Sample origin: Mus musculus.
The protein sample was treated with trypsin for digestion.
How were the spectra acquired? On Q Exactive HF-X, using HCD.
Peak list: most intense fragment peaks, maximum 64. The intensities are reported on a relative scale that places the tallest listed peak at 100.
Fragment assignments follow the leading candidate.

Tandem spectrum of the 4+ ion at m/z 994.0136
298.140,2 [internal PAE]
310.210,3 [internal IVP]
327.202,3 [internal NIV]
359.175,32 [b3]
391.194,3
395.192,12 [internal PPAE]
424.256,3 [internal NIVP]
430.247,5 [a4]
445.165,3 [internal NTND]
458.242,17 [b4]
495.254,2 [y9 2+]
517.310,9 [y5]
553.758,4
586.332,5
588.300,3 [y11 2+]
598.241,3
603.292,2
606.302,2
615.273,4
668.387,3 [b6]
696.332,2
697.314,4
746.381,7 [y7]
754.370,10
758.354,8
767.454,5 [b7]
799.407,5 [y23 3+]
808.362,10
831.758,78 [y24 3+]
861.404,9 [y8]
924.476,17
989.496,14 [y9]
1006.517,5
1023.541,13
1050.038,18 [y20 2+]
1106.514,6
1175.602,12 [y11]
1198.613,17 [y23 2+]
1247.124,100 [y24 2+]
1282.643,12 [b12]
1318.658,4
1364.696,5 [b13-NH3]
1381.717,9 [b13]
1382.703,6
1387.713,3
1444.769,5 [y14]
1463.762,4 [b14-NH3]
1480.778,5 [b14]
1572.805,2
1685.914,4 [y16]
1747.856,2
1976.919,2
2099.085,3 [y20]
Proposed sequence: MNIVPIVNTNDAVVPPAEPNSDLQGVISVKDNDSLAAR (highly likely)
Modified residues: none | Elemental formula: C170H282N48O59S | Precursor error: -0.2 ppm | Matched intensity: 77% | Bonds covered: 16 of 37 | Protein: Isoform Short of Delta-1-pyrroline-5-carboxylate synthase (Aldh18a1, Q9Z110-2) | Species: Mus musculus